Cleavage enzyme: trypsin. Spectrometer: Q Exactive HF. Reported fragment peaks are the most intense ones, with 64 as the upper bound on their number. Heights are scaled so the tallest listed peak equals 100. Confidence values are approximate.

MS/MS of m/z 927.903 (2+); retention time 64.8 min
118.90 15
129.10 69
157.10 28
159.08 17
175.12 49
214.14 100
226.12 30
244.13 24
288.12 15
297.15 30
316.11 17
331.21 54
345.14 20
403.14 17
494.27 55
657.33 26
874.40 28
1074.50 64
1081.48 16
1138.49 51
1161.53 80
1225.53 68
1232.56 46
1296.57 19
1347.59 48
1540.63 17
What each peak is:
  175.12 y1
  331.21 y3
  494.27 y4
  657.33 y5
  1081.48 y8
  1138.49 y9
  1225.53 y10
  1296.57 y11
  1540.63 y13
  157.10 b2
  244.13 b3
  1074.50 y9-CH4SO
  1161.53 y10-CH4SO
  1232.56 y11-CH4SO
  1347.59 y12-CH4SO
  226.12 b3-H2O
  297.15 b4-H2O
  129.10 a2
  159.08 int SA
  288.12 int SAE
  316.11 int AED
  403.14 int SAED
Sequences that fit:
  GVSAEDASGNYM[Oxidation]YYGVR | almost certain, 99%
Mods: oxidation on M12
Bond coverage: 11 of 16